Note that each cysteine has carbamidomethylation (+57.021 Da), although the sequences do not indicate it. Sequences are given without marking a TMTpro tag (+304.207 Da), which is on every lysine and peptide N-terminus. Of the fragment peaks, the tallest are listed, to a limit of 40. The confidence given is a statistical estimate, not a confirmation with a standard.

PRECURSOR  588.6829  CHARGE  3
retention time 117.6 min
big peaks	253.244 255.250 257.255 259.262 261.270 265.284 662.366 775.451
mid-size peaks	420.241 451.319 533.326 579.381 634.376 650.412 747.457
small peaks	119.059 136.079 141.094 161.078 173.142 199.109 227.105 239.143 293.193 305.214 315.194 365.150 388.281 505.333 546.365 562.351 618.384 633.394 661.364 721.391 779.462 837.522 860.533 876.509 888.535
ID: DIELLPEAQK
Chance of being right: 99%
Modifications: only the fixed ones | Elemental formula: C67[13C]14H136N14[15N]4O24 | Cleavages seen: 9 of 9 | Measured neutral mass: 1763.027 Da
Ion assignments:
ion	m/z
b3	662.37
b4	775.45
b2	533.33
b1	420.24
y3	650.41
a3	634.38
y2	579.38
y1	451.32
a4	747.46
y5	876.51
y4	779.46
b5	888.54
a2	505.33
tag ion	305.21
y3-NH3	633.39
y2-NH3	562.35

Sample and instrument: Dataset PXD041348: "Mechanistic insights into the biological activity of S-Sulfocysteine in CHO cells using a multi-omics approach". organism=Cricetulus griseus. Conditions of this sample: run type: fraction series; strain: CHO-K1 GS; material: cells; extract: tryptic peptides, high pH reversed-phase fraction; fraction: fraction 2. The peptides result from digestion with trypsin. Instrument used: timsTOF Pro.